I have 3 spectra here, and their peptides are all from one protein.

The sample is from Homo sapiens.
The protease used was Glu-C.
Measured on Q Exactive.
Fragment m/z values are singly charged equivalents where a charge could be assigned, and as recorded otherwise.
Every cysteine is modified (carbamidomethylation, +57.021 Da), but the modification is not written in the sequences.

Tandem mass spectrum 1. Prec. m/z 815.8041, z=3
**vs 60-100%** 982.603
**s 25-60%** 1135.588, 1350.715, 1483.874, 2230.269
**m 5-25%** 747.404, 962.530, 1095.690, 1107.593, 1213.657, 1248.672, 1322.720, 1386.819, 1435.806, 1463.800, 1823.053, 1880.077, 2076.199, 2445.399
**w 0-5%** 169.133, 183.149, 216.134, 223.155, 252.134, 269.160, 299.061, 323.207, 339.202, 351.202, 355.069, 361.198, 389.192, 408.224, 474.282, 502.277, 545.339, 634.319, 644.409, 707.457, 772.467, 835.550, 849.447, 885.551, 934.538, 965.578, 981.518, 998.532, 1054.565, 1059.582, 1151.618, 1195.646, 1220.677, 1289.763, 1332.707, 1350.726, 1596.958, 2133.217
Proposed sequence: SKPGPVGPELPPGHIPIQVIRKE (very high, 99%)
Fragment annotation: 545.339 [y4] | 644.409 [y5] | 772.467 [y6] | 885.551 [y7] | 982.603 [y8] | 1095.690 [y9] | 1289.763 [y11] | 1386.819 [y12] | 1483.874 [y13] | 1596.958 [y14] | 1823.053 [y16] | 1880.077 [y17] | 2076.199 [y19] | 2133.217 [y20] | 2230.269 [y21] | 216.134 [b2] | 849.447 [b9] | 962.530 [b10] | 1059.582 [b11] | 1213.657 [b13] | 1350.715 [b14] | 1463.800 [b15] | 965.578 [y8-NH3] | 1195.646 [b13-H2O] | 1332.707 [b14-H2O] | 934.538 [a10] | 1322.720 [a14] | 1435.806 [a15] | 2445.399 [prec] | 252.134 [int(PGP)] | 339.202 [int(PIQ)] | 351.202 [int(PGPV)] | 389.192 [int(PPGH)] | 408.224 [int(PGPVG)] | 502.277 [int(PPGHI)] | 707.457 [int(PIQVIR)]

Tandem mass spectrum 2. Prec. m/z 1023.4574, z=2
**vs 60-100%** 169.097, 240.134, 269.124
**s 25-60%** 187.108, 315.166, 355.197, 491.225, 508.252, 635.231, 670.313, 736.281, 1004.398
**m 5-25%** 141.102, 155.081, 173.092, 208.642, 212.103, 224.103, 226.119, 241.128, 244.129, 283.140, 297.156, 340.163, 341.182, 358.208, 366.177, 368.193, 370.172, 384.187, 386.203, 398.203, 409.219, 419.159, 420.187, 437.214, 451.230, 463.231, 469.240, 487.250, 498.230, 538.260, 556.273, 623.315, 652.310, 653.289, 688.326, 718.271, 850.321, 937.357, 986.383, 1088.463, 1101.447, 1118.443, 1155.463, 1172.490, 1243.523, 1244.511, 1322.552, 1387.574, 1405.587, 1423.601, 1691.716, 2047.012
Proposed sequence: ATAAATSNPSSM(+15.99)TDTPGNPAAP (very high, 99%)
Fragment annotation: 187.108 [y2] | 355.197 [y4] | 469.240 [y5] | 623.315 [y7] | 173.092 [b2] | 244.129 [b3] | 315.166 [b4] | 386.203 [b5] | 487.250 [b6] | 688.326 [b8] | 1322.552 [b14] | 1423.601 [b15] | 1691.716 [b18] | 169.097 [y2-H2O] | 240.134 [y3-H2O] | 1243.523 [y13-H2O] | 1244.511 [y13-NH3] | 155.081 [b2-H2O] | 226.119 [b3-H2O] | 297.156 [b4-H2O] | 368.193 [b5-H2O] | 556.273 [b7-H2O] | 670.313 [b8-H2O] | 1088.463 [b12-H2O] | 1405.587 [b15-H2O] | 358.208 [a5] | 269.124 [int(PGN)] | 283.140 [int(NPA)] | 340.163 [int(GNPA)] | 366.177 [int(PGNP)] | 370.172 [int(TPGN)] | 419.159 [int(PSSM(+15.99))] | 437.214 [int(PGNPA)] | 508.252 [int(PGNPAA)] | 635.231 [int(PSSM(+15.99)TD)]

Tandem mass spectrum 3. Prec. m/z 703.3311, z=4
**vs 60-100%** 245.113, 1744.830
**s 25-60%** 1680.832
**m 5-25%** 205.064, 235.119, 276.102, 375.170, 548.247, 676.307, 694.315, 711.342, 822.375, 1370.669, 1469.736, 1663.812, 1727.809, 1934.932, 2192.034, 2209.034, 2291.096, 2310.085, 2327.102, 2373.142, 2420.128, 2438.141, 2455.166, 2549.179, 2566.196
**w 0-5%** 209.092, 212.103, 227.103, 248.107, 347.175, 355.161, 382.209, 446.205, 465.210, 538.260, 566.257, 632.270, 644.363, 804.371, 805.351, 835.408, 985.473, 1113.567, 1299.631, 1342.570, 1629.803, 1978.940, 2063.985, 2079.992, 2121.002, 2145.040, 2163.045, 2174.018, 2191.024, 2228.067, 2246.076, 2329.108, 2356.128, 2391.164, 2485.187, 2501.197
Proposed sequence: M(+15.99)GAVAADKGKKNAGNAEDPHTETQQPE (very high, 99%)
Fragment annotation: 245.113 [y2] | 205.064 [b2] | 276.102 [b3] | 375.170 [b4] | 446.205 [b5] | 632.270 [b7] | 1629.803 [b17] | 1744.830 [b18] | 1978.940 [b20] | 2079.992 [b21] | 2209.034 [b22] | 2310.085 [b23] | 2438.141 [b24] | 2566.196 [b25] | 227.103 [y2-H2O] | 355.161 [y3-H2O] | 212.103 [b3-CH4SO] | 382.209 [b5-CH4SO] | 1680.832 [b18-CH4SO] | 1727.809 [b18-NH3] | 2145.040 [b22-CH4SO] | 2191.024 [b22-H2O] | 2246.076 [b23-CH4SO] | 2420.128 [b24-H2O] | 2549.179 [b25-NH3] | 248.107 [a3] | 347.175 [a4] | 235.119 [int(PH)] | 465.210 [int(PHTE)] | 566.257 [int(PHTET)] | 694.315 [int(PHTETQ)] | 2192.034 [b22-H2O M+1]

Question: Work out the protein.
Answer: BAG family molecular chaperone regulator 3 (BAG3, O95817).

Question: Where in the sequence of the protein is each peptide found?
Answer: SKPGPVGPELPPGHIPIQVIRKE (323-345), MGAVAADKGKKNAGNAEDPHTETQQPE (527-553), ATAAATSNPSSMTDTPGNPAAP (554-575).

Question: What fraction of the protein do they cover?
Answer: 72 of 575 residues (13%).